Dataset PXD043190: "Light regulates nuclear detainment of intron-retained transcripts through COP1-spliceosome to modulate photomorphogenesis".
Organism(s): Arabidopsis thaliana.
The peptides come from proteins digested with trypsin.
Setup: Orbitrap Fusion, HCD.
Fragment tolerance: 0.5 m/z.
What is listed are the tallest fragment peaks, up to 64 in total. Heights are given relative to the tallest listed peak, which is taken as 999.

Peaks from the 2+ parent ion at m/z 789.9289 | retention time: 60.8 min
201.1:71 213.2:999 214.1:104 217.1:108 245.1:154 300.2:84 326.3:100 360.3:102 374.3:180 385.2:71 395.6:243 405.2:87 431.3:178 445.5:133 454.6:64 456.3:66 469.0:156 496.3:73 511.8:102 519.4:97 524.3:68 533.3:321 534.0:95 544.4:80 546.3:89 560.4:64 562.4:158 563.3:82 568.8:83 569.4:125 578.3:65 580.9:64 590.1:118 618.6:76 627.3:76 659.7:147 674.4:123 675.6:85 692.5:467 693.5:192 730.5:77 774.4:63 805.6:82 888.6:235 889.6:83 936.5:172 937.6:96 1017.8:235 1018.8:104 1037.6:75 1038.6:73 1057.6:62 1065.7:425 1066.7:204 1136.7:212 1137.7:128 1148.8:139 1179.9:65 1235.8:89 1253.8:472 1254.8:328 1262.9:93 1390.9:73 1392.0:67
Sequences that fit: {"VLIPVAHGTEPFEAV": "very high, 99%"}
Mods: none
Elemental formula: C74H115N17O21
Mass error: -1.3 ppm
Bond coverage: 7 of 14
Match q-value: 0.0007
Neutral mass: 1577.843 Da
Peptide ends: one end was not made by the enzyme
Stretches of unproven order: V1-L2, P4-V5, A6-H7, G8-T9, P11-E13, A14-V15
Ion assignments:
201.1 71 unknown
213.2 999 b2+
214.1 104 unknown
217.1 108 unknown
245.1 154 unknown
300.2 84 y3-H2O+
326.3 100 b3+
360.3 102 unknown
374.3 180 unknown
385.2 71 unknown
395.6 243 unknown
405.2 87 unknown
431.3 178 unknown
445.5 133 unknown
454.6 64 unknown
456.3 66 unknown
469.0 156 unknown
496.3 73 unknown
511.8 102 unknown
519.4 97 unknown
524.3 68 unknown
533.3 321 unknown
534.0 95 unknown
544.4 80 y5-H2O+
546.3 89 unknown
560.4 64 unknown
562.4 158 y5+
563.3 82 unknown
568.8 83 unknown
569.4 125 unknown
578.3 65 unknown
580.9 64 unknown
590.1 118 unknown
618.6 76 y12-H2O++
627.3 76 y12++
659.7 147 unknown
674.4 123 unknown
675.6 85 unknown
692.5 467 unknown
693.5 192 unknown
730.5 77 b7+
774.4 63 y7-H2O+
805.6 82 unknown
888.6 235 b9+
889.6 83 b9+ isotope
936.5 172 unknown
937.6 96 unknown
1017.8 235 b10+
1018.8 104 b10+ isotope
1037.6 75 unknown
1038.6 73 unknown
1057.6 62 y10+
1065.7 425 unknown
1066.7 204 unknown
1136.7 212 unknown
1137.7 128 unknown
1148.8 139 unknown
1179.9 65 unknown
1235.8 89 y12-H2O+
1253.8 472 y12+
1254.8 328 y12+ isotope
1262.9 93 unknown
1390.9 73 b13+
1392.0 67 b13+ isotope